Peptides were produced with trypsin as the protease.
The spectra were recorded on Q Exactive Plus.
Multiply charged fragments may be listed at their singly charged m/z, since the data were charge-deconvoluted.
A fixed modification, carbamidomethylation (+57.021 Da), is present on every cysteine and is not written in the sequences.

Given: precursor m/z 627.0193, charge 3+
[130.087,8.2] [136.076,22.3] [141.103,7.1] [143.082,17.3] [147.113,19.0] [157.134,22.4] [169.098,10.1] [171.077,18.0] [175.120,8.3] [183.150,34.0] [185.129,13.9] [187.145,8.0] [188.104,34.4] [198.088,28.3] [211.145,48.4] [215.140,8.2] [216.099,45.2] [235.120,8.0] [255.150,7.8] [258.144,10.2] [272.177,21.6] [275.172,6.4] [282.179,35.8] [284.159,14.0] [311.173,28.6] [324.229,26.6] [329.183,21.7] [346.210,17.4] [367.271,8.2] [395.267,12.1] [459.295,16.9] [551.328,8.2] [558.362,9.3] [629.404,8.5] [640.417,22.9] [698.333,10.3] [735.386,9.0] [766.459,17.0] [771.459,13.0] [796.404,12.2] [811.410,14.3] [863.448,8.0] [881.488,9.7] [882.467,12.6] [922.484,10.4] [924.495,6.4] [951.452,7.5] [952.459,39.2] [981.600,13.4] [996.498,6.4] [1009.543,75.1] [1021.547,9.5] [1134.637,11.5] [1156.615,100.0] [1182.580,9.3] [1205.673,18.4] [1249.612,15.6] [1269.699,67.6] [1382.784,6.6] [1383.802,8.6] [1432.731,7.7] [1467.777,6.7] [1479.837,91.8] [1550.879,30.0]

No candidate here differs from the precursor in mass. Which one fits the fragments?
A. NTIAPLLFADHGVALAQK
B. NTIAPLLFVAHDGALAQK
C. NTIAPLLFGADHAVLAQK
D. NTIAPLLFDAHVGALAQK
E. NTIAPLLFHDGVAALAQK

C, i.e. NTIAPLLFGADHAVLAQK. How many b and y ions match? 13 for A, 12 for B, 16 for C, 12 for D and 12 for E.

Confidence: 99%
Annotation: y1 147.11 | y2 275.17 | y3 346.21 | y4 459.30 | y5 558.36 | y6 629.40 | y7 766.46 | y8 881.49 | y10 1009.54 | y11 1156.62 | y12 1269.70 | y13 1382.78 | y14 1479.84 | y15 1550.88 | b2 216.10 | b3 329.18 | y1-NH3 130.09 | y2-NH3 258.14 | b2-H2O 198.09 | b3-H2O 311.17 | a2 188.10 | int. AP-CO 141.10 | int. IA-CO 157.13 | int. AP 169.10 | int. PL-CO 183.15 | int. IA 185.13 | int. TI-CO 187.15 | int. PL 211.15 | int. TI 215.14 | int. IAP 282.18 | int. PLL 324.23 | int. IAPL 395.27 | y13 isotope 1383.80